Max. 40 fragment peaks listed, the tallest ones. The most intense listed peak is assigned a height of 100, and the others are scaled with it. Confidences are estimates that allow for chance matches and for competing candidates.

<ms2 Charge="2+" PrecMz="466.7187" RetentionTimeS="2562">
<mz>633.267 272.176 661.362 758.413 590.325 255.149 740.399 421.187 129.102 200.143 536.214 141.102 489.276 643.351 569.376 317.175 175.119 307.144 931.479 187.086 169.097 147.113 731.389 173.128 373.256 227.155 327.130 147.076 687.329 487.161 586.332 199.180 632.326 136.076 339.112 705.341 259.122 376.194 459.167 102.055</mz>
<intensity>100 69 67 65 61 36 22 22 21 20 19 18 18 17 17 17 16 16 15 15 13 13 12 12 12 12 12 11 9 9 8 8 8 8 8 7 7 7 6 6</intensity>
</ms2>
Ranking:
1. WIPDNC(+57.02)K | high, 99%
Modifications: carbamidomethylation on C6 | Chemical formula: C41H61N11O12S | Calculated monoisotopic mass: 931.4222 Da | Error: +0.7 ppm | Share of listed intensity explained: 33% | Backbone bonds with an ion: 5 of 6 | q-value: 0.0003 | From protein: Tubulin beta chain (g.28965, A0A1B6FQ04) | Residues: 344-350 | Precursor neutral mass: 931.423 Da | Stretches of unproven order: W1-I2
Peak labels:
y1-H2O	129.102
y1	147.113
a2	272.176
y2	307.144
internal PDN	327.130
y3	421.187
internal PDNC(+57.02)	487.161
y4	536.214
y5	633.267

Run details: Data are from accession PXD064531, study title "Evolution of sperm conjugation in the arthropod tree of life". Experimental condition: organism: Cuerna striata; material: spermatostyles (pooled from several males); extract: SDS-PAGE gel slice, in-gel tryptic digest; fraction: gel slice 4. Protease: trypsin. Data were collected on Orbitrap Fusion Lumos.